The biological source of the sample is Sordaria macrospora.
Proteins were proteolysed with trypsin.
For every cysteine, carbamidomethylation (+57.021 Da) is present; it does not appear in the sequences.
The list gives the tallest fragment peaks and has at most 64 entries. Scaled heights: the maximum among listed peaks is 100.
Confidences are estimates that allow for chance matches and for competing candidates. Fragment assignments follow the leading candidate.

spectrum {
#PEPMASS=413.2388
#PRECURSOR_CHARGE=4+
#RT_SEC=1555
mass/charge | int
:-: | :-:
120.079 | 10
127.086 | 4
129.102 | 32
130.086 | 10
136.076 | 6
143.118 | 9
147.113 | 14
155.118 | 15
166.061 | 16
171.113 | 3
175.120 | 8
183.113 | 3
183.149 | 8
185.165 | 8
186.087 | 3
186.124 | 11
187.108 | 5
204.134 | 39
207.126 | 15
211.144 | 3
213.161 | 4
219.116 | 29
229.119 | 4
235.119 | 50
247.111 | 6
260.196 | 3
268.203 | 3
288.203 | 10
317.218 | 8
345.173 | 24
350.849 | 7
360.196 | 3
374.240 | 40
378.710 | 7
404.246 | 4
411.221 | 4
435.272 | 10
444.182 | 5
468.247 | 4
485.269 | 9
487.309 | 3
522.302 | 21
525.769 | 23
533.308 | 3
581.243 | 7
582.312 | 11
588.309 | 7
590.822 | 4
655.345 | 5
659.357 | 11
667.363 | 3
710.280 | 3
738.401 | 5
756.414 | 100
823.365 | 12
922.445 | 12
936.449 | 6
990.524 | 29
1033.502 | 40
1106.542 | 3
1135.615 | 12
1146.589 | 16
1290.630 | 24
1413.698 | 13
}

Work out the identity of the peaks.
147.113 y(1) +K, 204.134 y(2) +G, 317.218 y(3) +L, 374.240 y(4) +G, 590.822 y(11)^2, 655.345 y(12)^2 +E, 525.769 b(9)^2, 350.849 b(9)^3, 582.312 b(10)^2 +L, 667.363 b(12)^2 +LG, 129.102 y(1)-H2O, 130.086 y(1)-NH3, 186.124 y(2)-H2O, 187.108 y(2)-NH3, 485.269 y(9)-NH3^2, 211.144 b(2)-NH3, 1033.502 b(9)-NH3, 1146.589 b(10)-NH3, 444.182 internal GRDD

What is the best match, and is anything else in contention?
KVLEHGRDDLLGLGK
Match probability: 0.99
Probable co-eluting peptide: M(ox)VIDGQPHPHSFLR, charge 4, m/z 413.21; its peaks: 175.120 y(1), 247.111 b(2), 288.203 y(2), 360.196 b(3), 435.272 y(3), 522.302 y(4), 756.414 y(6), 990.524 y(8), 1290.630 y(11)